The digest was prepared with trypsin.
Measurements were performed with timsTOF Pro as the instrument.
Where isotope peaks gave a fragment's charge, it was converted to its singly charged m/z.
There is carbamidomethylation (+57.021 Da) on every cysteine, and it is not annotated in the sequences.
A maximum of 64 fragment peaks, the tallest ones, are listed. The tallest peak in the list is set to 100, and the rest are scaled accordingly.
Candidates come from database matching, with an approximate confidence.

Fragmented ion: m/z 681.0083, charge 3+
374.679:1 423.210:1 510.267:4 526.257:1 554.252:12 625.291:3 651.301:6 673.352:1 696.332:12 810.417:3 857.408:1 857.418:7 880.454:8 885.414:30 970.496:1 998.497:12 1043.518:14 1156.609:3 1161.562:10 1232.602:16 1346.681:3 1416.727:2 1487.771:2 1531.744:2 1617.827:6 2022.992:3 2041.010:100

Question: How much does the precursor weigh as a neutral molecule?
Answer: The neutral mass is 2040.003 Da, from (m/z − 1.00728) × 3.

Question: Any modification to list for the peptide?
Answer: None to report.

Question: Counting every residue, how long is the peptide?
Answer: 17 amino acid residues.

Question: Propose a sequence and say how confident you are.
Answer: RHEMPPHIYAIADTAYR (very high)

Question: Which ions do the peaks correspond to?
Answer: parent 2041.010 | b7 885.414 | b10 1232.602 | y9 1043.518 | b4 554.252 | b8 998.497 | y6 696.332 | b9 1161.562 | y8 880.454 | a7 857.418 | b5 651.301 | y4 510.267 | y10 1156.609 | y5 625.291 | b13 1531.744 | b12 1416.727 | y13 1487.771 | b3 423.210 | a4 526.257 | b11^2 673.352 | b6^2 374.679